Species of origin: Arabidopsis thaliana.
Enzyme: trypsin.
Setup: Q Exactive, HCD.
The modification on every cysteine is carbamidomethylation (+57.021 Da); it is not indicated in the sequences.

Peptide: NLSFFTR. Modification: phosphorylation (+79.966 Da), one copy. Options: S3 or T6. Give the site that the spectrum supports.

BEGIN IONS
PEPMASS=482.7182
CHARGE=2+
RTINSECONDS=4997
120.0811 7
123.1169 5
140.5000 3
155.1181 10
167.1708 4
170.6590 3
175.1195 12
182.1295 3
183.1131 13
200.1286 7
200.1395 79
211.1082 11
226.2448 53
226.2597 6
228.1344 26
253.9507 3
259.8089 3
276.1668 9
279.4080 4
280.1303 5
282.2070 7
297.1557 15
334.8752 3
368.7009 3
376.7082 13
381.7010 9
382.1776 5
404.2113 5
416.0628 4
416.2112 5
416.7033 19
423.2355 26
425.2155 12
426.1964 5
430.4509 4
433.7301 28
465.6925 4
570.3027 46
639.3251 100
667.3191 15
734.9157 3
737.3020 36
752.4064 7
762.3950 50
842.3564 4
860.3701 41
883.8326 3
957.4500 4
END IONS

NLS(ph)FFTR, with S3 as the site. When tested against y2 at 276.1668, y3 at 423.2355 and y4 at 570.3027, the placement at S3 holds and the placement at T6 does not.

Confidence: 0.99
Peak identities:
639.3251 → y5-H3PO4
200.1395 → a2
570.3027 → y4
737.3020 → y5
433.7301 → p-H3PO4++
423.2355 → y3
228.1344 → b2
297.1557 → b3-H3PO4
376.7082 → y6-H3PO4++
175.1195 → y1
211.1082 → b2-NH3
276.1668 → y2
752.4064 → y6-H3PO4
120.0811 → imm. F